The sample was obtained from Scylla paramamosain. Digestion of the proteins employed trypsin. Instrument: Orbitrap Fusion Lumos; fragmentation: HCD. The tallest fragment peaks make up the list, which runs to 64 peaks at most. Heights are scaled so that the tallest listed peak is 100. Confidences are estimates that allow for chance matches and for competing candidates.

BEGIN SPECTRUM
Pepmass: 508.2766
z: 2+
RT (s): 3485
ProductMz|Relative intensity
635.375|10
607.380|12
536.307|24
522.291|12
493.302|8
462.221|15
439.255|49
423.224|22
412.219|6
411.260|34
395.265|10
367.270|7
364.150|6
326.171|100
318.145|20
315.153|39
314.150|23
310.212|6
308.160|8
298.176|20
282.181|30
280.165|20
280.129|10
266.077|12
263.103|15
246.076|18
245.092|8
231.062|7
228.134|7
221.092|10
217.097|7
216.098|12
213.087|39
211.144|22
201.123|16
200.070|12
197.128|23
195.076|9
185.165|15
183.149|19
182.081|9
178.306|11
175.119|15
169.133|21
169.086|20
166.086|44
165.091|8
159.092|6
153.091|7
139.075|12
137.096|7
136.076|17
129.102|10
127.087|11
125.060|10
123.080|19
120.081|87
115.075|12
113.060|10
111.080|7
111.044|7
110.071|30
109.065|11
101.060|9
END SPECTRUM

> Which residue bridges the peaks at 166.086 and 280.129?
The distance between the peaks is 114.043, which fits the residue mass of asparagine (N), 114.043.

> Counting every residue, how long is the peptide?
9 residues in total.

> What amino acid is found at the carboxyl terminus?
F (phenylalanine).

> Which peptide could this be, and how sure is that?
LPDLPVTNF (confident)

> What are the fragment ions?
imm. F: 120.08
y1: 166.09
a2: 183.15
b2: 211.14
y2-NH3: 263.10
y2: 280.13
a3: 298.18
b3-H2O: 308.16
internal LPV: 310.21
b3: 326.17
y3-NH3: 364.15
a4: 411.26
internal PVTN: 412.22
internal PDLP: 423.22
b4: 439.26
internal PDLPV: 522.29
b5: 536.31
a6: 607.38
b6: 635.38